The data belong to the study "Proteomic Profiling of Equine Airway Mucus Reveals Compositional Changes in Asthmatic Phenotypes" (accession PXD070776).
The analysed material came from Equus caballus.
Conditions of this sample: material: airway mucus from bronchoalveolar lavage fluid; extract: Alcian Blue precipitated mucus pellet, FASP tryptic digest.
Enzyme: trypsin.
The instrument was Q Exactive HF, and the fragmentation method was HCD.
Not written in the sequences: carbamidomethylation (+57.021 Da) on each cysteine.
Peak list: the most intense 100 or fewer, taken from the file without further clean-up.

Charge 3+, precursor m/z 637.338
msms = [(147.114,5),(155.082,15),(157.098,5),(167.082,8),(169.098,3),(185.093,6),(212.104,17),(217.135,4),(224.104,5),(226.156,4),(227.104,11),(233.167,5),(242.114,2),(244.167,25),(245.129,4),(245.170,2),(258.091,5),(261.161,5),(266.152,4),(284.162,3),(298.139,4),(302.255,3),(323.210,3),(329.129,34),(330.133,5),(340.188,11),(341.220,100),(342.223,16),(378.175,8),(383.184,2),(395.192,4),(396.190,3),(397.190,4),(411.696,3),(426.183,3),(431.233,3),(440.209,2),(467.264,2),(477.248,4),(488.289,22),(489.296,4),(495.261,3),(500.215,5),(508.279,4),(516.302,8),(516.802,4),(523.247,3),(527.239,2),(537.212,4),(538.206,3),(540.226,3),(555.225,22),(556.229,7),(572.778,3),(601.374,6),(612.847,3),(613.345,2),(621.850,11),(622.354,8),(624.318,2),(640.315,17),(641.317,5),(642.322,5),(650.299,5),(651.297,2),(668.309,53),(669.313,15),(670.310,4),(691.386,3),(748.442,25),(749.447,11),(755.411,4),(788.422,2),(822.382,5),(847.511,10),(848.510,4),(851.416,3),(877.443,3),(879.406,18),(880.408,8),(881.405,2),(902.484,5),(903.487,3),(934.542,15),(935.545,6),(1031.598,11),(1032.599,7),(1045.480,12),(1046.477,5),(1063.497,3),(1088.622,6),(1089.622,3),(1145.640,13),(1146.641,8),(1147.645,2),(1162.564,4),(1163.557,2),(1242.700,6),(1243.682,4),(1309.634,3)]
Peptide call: CPAPELPGGPSVFIFPPK [very strong]
PTMs: only the fixed ones
Calculated monoisotopic mass: 1908.9808 Da
Explained intensity: 90%
Bonds covered: 16 of 17
Protein match: Immunoglobulin heavy constant mu (IGHM, H9GZQ9)
Order not fixed by the main ion series: C1-P2
Matched peaks: y1 147.114, y2 244.167, y3 341.220, y4 488.289, y5 601.374, y6 748.442, y7 847.511, y8 934.542, y9 1031.598, y9²⁺ 516.302, y10 1088.622, y11 1145.640, y12 1242.700, y12²⁺ 621.850, b2 258.091, b3 329.129, b4 426.183, b5 555.225, b6 668.309, b8 822.382, b9 879.406, b11 1063.497, b12 1162.564, b13 1309.634, y2-H2O 226.156, y3-H2O 323.210, y12-H2O²⁺ 612.847, b5-H2O 537.212, b6-H2O 650.299, b11-H2O 1045.480, a6 640.315, a9 851.416, int(PG) 155.082, int(PS-CO) 157.098, int(PS-H2O) 167.082, int(PA) 169.098, int(PS) 185.093, int(PGG) 212.104, int(FP-CO) 217.135, int(GPS-H2O) 224.104, int(PE) 227.104, int(FI-CO) 233.167, int(GPS) 242.114, int(FP) 245.129, int(FI) 261.161, int(PAP) 266.152, int(PSV) 284.162, int(APE) 298.139, int(PEL) 340.188, int(PAPE) 395.192, int(PGGPS) 396.190, int(PSVF) 431.233, int(PGGPSV) 495.261, int(PAPEL) 508.279, int(PSVFIF) 691.386, y2 13C 245.170, b3 13C 330.133, y3 13C 342.223, y4 13C 489.296, y9²⁺ 13C 516.802, b5 13C 556.229, y12-H2O²⁺ 13C 613.345, y12²⁺ 13C 622.354, a6 13C 641.317, b6-H2O 13C 651.297, b6 13C 669.313, b6 13C2 670.310, y6 13C 749.447, y7 13C 848.510, b9 13C 880.408, b9 13C2 881.405, y8 13C 935.545, y9 13C 1032.599, b11-H2O 13C 1046.477, y10 13C 1089.622, y11 13C 1146.641, y11 13C2 1147.645